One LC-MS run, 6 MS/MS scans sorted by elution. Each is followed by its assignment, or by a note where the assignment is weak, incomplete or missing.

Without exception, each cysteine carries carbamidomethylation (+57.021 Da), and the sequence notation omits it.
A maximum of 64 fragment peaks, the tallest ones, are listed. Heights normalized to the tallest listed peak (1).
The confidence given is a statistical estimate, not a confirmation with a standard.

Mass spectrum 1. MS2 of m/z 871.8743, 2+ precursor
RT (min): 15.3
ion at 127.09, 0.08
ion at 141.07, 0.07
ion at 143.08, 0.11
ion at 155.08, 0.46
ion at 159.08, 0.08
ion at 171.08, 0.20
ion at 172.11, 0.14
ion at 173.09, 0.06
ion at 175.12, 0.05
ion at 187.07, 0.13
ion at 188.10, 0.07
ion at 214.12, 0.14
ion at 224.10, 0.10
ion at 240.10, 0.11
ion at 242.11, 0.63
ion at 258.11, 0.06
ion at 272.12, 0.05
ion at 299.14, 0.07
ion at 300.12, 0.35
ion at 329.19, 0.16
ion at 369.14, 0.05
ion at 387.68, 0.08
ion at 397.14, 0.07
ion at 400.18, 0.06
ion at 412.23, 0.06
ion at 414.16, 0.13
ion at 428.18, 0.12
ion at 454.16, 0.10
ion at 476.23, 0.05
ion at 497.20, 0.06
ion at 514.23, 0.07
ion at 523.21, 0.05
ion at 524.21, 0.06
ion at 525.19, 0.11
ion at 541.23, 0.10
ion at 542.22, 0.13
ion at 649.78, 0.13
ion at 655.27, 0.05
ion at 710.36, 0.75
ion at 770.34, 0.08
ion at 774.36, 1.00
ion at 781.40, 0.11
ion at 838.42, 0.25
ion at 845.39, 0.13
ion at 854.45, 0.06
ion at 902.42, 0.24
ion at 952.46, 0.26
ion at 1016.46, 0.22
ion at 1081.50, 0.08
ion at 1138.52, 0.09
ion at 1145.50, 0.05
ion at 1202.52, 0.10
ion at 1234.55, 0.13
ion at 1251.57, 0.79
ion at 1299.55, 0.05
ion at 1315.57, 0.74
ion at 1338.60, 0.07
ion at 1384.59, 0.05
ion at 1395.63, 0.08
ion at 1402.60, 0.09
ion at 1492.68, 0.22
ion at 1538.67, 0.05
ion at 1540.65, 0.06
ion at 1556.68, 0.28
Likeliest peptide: GEPGSP(ox)GENGAP(ox)GQM(ox)GPR
Conf.: 75%
Not ruled out: other, probability 25%
Fragment assignments: y7+ (774.36), y13-CH4SO+ (1251.57), y7-CH4SO+ (710.36), y13+ (1315.57), internal PGS (242.11), internal P(ox)GE (300.12), y16+ (1556.68), y10-CH4SO+ (952.46), y9-CH4SO+ (838.42), y9+ (902.42), y10+ (1016.46), y16-CH4SO+ (1492.68), y3+ (329.19), internal P(ox)GEN (414.16), b2+ (187.07), internal P(ox)GENGA (542.22), y8+ (845.39), y13-NH3++ (649.78), b5+ (428.18), internal GSP(ox)-H2O (240.10), y8-CH4SO+ (781.40), b6+ (541.23), y12+ (1202.52), internal PGS-H2O (224.10), y12-CH4SO+ (1138.52), y14+ (1402.60), y15-CH4SO+ (1395.63), a2+ (159.08), y11-CH4SO+ (1081.50), y16-NH3++ (770.34), y14-CH4SO+ (1338.60), internal P(ox)GQ (299.14), a5+ (400.18), internal GSP(ox) (258.11), y4-CH4SO+ (412.23), b6-H2O+ (523.21), y4+ (476.23), y11+ (1145.50), y1+ (175.12), y14-H2O+ (1384.59), y16-H2O+ (1538.67)

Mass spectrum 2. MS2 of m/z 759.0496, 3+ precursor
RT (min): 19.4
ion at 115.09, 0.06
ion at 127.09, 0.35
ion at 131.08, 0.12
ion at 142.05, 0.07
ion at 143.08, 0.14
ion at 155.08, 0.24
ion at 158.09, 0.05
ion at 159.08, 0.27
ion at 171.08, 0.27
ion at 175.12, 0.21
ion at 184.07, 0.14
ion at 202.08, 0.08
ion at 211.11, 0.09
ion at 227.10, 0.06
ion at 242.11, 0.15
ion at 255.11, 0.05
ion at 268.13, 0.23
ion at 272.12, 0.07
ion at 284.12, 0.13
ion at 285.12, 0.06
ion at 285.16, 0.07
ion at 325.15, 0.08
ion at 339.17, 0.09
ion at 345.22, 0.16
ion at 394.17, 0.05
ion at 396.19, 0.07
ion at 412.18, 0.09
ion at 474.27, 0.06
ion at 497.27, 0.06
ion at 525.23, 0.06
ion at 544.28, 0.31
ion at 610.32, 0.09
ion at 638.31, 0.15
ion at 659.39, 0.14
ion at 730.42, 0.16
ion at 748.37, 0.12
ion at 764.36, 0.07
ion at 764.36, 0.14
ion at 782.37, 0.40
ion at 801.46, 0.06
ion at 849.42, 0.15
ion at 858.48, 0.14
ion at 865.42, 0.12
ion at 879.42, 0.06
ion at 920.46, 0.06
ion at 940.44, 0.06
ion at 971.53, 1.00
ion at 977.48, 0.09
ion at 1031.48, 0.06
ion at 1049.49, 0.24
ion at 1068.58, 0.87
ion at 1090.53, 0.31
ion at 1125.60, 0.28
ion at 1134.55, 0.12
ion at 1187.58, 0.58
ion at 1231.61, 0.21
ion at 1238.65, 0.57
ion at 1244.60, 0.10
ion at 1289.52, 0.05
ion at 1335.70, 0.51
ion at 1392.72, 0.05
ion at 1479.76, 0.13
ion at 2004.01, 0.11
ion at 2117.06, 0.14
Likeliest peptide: TGP(ox)P(ox)GPSGISGPP(ox)GPP(ox)GAAGKEGLR
Conf.: 65%
Not ruled out: TGPP(ox)GP(ox)SGISGPP(ox)GPP(ox)GAAGKEGLR, probability 5%; other, probability 30%
Fragment assignments (first sequence): y10+ (971.53), y11+ (1068.58), y13+ (1238.65), y14+ (1335.70), internal GP-CO (127.09), y12+ (1125.60), b2+ (159.08), internal GP(ox) (171.08), internal GP (155.08), internal P(ox)GP (268.13), y1+ (175.12), y7+ (730.42), y3+ (345.22), internal GPS (242.11), y9+ (858.48), y6+ (659.39), internal AA (143.08), y23+ (2117.06), internal GP(ox)P(ox) (284.12), y16+ (1479.76), a2+ (131.08), y22+ (2004.01), internal P(ox)GPSG (412.18), internal PP(ox)GA (339.17), internal PP(ox) (211.11), internal GPP(ox)G (325.15), b3+ (272.12), y4+ (474.27), b11+ (940.44), y8+ (801.46), internal P(ox)P(ox) (227.10), internal AA-CO (115.09), y15+ (1392.72), y1-NH3+ (158.09)

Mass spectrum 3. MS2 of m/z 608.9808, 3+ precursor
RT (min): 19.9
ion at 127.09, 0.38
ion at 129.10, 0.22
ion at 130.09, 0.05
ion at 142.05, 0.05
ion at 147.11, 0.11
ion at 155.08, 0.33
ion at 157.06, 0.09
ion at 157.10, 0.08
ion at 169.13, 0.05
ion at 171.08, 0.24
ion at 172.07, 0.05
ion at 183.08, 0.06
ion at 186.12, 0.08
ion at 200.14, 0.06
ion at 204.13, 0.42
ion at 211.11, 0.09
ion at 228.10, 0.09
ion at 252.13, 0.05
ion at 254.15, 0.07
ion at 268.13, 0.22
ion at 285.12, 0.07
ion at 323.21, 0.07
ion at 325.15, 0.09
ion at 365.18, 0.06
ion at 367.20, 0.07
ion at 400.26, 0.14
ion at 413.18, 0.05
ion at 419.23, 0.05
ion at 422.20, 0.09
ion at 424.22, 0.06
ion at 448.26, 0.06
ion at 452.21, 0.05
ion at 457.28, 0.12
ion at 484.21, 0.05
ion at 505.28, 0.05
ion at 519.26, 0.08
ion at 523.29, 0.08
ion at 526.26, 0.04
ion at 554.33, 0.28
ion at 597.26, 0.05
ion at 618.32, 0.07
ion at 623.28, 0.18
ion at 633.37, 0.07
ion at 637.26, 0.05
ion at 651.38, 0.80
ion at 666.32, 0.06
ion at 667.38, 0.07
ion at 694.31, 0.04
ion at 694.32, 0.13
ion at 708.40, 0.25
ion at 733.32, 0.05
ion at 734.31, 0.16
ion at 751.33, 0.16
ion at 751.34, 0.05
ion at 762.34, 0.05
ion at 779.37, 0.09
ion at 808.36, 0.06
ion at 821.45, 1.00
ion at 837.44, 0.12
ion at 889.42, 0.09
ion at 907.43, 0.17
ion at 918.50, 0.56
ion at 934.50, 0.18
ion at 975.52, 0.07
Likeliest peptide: VGPP(ox)GPSGNAGPP(ox)GPPGPVGK
Conf.: 70%
Not ruled out: other, probability 30%
Fragment assignments: y9+ (821.45), y7+ (651.38), y10+ (918.50), y2+ (204.13), internal GP-CO (127.09), internal GP (155.08), y6+ (554.33), y8+ (708.40), internal P(ox)G (171.08), internal GPP(ox) (268.13), a2+ (129.10), b11+ (907.43), y4+ (400.26), y5+ (457.28), y1+ (147.11), internal P(ox)GPPG (422.20), b9+ (779.37), internal GPP(ox)G (325.15), b11-H2O+ (889.42), internal PP(ox) (211.11), b2+ (157.10), internal PP(ox)GPPG (519.26), y2-H2O+ (186.12), b4+ (367.20), y11+ (975.52), b3+ (254.15), internal PPGPV (448.26), b5+ (424.22), internal PP(ox)GP (365.18), internal PPGPVG (505.28), internal PSGNAG (484.21), y1-NH3+ (130.09), internal GPP (252.13), internal PP(ox)GPS (452.21), internal GN (172.07), b9-NH3+ (762.34)

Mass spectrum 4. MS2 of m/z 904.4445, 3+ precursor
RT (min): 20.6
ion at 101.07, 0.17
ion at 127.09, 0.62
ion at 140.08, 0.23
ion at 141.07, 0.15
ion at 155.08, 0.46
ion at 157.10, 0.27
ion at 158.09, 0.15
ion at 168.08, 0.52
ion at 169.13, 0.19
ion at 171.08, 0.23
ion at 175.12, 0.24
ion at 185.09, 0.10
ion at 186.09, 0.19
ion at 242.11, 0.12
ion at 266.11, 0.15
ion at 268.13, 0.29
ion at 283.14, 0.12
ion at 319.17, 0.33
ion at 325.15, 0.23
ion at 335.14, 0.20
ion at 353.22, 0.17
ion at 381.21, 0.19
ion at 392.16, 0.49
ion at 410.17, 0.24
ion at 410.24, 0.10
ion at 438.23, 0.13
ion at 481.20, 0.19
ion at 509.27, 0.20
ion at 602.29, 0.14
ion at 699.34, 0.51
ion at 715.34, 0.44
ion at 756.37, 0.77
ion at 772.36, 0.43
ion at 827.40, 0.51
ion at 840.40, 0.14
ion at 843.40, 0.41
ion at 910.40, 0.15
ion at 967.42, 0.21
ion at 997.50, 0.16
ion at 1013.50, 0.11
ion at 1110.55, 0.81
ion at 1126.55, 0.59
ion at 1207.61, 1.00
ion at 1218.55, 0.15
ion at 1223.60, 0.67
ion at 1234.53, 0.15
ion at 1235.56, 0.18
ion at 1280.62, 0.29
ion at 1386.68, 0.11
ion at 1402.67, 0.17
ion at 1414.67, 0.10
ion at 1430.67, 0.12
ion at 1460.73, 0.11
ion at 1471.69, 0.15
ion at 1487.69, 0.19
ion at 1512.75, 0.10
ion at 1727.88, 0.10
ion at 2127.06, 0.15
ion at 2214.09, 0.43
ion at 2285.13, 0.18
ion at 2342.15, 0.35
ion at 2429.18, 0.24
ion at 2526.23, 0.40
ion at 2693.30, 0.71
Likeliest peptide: QGPSGASGERGPPGPVGP(ox)P(ox)GLAGPPGESGR
Conf.: 20%
Not ruled out: QGPSGASGERGPPGPVGPP(ox)GLAGP(ox)PGESGR, probability 15%; QGPSGASGERGPP(ox)GPVGPP(ox)GLAGPPGESGR, probability 5%; QGPSGASGERGPPGPVGPP(ox)GLAGPP(ox)GESGR, probability 5%; other, probability 55%
Fragment assignments (first sequence): y12+ (1110.55), y8+ (756.37), y13+ (1223.60), internal GP-CO (127.09), b2-H2O+ (168.08), y9+ (827.40), y7+ (699.34), internal GP (155.08), y24+ (2214.09), y28+ (2526.23), y26+ (2342.15), y3+ (319.17), y14+ (1280.62), internal VG (157.10), b5-NH3+ (410.17), y27+ (2429.18), y1+ (175.12), internal GP(ox) (171.08), b11-NH3+ (967.42), internal P(ox)GLAGP (509.27), b6-NH3+ (481.20), b2+ (186.09), y25+ (2285.13), a1+ (101.07), y11+ (997.50), y23+ (2127.06), b10-NH3+ (910.40), b3-NH3+ (266.11), b17-NH3+ (1471.69), b14-NH3+ (1218.55), a2+ (158.09), y6+ (602.29), internal GPS (242.11), b3+ (283.14), y19+ (1727.88), b16-NH3+ (1414.67), internal PS (185.09)

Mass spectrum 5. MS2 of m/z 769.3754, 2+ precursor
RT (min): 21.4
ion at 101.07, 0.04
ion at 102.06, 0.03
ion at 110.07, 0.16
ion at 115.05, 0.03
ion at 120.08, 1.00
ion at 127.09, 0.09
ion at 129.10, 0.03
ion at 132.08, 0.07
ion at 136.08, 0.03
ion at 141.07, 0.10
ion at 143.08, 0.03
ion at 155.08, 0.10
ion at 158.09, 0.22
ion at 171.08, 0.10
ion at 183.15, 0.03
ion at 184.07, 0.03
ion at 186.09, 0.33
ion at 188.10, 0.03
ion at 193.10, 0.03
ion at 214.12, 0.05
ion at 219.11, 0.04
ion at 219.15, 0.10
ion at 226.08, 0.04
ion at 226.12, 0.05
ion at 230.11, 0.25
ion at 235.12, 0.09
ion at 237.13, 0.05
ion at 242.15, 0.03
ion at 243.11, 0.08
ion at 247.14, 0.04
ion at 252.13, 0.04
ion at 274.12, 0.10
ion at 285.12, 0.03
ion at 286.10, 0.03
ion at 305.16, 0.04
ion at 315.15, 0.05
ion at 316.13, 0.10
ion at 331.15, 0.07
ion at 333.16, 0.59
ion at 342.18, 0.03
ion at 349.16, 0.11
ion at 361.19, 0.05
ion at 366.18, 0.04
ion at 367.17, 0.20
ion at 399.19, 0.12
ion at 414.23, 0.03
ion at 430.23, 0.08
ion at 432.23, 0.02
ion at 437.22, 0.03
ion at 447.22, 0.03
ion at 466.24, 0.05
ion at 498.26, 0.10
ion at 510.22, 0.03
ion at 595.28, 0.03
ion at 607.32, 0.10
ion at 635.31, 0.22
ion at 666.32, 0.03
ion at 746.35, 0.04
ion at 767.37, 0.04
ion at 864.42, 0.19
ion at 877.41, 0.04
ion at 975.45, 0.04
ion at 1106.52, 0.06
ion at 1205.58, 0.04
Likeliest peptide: NAFVNQPTAEVHPN
Conf.: 99%
Precursor error: +2.7 ppm
Intensity explained: 78%
Backbone bonds with an ion: 10 of 13
Protein match: Collagen alpha-1(XII) chain (COL12A1, A0A3Q2HPX3)
Protein positions: 2560-2573
Cleavage: one end was not made by the enzyme
Fragment assignments: Imm-F (120.08), b3+ (333.16), b2+ (186.09), y2+ (230.11), a2+ (158.09), internal PTAEVH (635.31), y3+ (367.17), y8+ (864.42), Imm-H (110.07), internal PTAE (399.19), y3-H2O+ (349.16), internal PTAEV (498.26), internal FV-CO (219.15), b3-NH3+ (316.13), internal HP (235.12), internal NQ (243.11), y10+ (1106.52), b3-H2O+ (315.15), internal QP (226.12), y4+ (466.24), internal FVN (361.19), internal VN (214.12), internal VH (237.13), y11+ (1205.58), Imm-Q (101.07), a3+ (305.16), internal EVH (366.18), internal FV (247.14), y9-NH3+ (975.45), internal AF (219.11), y7+ (767.37), y6+ (666.32), internal AEVH (437.22), y5+ (595.28), y1-H2O+ (115.05), internal VNQ (342.18), Imm-E (102.06), b4+ (432.23)

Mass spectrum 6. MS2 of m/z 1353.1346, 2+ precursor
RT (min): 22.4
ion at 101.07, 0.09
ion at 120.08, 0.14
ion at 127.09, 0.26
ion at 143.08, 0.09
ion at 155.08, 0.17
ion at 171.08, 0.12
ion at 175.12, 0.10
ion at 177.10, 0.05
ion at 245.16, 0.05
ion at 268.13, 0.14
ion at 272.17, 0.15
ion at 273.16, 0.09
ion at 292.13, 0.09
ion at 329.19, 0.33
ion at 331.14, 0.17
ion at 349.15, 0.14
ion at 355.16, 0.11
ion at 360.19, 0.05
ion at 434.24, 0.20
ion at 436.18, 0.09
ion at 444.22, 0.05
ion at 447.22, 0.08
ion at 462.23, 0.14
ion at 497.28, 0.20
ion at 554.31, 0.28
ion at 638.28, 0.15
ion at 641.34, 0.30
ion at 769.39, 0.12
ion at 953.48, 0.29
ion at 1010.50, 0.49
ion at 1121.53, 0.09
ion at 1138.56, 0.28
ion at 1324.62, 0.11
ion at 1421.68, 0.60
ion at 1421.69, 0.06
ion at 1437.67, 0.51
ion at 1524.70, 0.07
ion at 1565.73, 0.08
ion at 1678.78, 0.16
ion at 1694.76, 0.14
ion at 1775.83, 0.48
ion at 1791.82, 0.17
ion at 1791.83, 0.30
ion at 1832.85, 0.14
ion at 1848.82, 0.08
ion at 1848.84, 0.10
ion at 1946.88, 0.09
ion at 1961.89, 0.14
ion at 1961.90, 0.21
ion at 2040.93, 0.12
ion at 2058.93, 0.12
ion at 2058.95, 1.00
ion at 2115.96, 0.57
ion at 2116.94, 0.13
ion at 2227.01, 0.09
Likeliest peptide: GFSGLQGPP(ox)GPP(ox)GSP(ox)GEQGPSGASGPAGPR
Conf.: 60%
Not ruled out: GFSGLQGPP(ox)GP(ox)PGSP(ox)GEQGPSGASGPAGPR, probability 5%; GFSGLQGPP(ox)GP(ox)P(ox)GSPGEQGPSGASGPAGPR, probability 5%; other, probability 30%
Fragment assignments (first sequence): y23+ (2058.95), y24+ (2115.96), y16+ (1437.67), y12+ (1010.50), y3+ (329.19), y7+ (641.34), y11+ (953.48), y13+ (1138.56), y6+ (554.31), internal GP-CO (127.09), a5+ (434.24), y5+ (497.28), internal GP (155.08), b4-H2O+ (331.14), y20+ (1791.82), y2+ (272.17), Imm-F (120.08), b5+ (462.23), y19+ (1694.76), internal GPP(ox) (268.13), b4+ (349.15), y22+ (1961.89), y9+ (769.39), internal P(ox)G (171.08), y23-H2O+ (2040.93), y15+ (1324.62), internal PP(ox)GS (355.16), y1+ (175.12), y21+ (1848.84), internal P(ox)G-CO (143.08), y13-NH3+ (1121.53), y25-NH3+ (2227.01), Imm-Q (101.07), b3+ (292.13), y17+ (1524.70), a2+ (177.10), b5-H2O+ (444.22)

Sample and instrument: The sample was sourced from Equus caballus. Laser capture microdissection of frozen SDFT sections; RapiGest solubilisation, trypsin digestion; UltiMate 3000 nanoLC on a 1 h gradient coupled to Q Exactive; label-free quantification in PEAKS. Recorded for this sample: material: superficial digital flexor tendon fascicles. The peptides come from proteins digested with trypsin. The peptides were measured on Q Exactive.